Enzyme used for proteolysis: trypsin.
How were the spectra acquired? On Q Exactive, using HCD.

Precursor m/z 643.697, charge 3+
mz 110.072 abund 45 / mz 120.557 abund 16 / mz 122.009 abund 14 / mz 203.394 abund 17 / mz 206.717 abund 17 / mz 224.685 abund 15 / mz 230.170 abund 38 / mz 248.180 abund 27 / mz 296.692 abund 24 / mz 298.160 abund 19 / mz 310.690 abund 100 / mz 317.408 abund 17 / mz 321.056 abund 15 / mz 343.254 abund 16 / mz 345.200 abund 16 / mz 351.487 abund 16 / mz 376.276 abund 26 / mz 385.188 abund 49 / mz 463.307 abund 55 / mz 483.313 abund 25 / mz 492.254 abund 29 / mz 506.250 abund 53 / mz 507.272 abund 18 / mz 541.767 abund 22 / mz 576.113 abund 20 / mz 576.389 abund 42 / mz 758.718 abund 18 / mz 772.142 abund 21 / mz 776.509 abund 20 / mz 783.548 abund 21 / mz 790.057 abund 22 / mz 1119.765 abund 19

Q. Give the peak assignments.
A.
376.276 → y1
463.307 → y2
576.389 → y3
776.509 → y5
483.313 → b3
310.690 → b4²⁺
385.188 → b5²⁺
506.250 → b7²⁺
541.767 → b8²⁺
110.072 → imm(H)
230.170 → cleaved tag

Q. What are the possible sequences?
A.
  (tmt)-PVGHC(mmts)LEAATVLSK(tmt) (99%)

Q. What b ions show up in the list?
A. b3, b4, b5, b7 and b8.

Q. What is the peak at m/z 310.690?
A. m/z 310.690 is labelled b4²⁺, which refers to the first 4 residues (PVGH), charge 2+.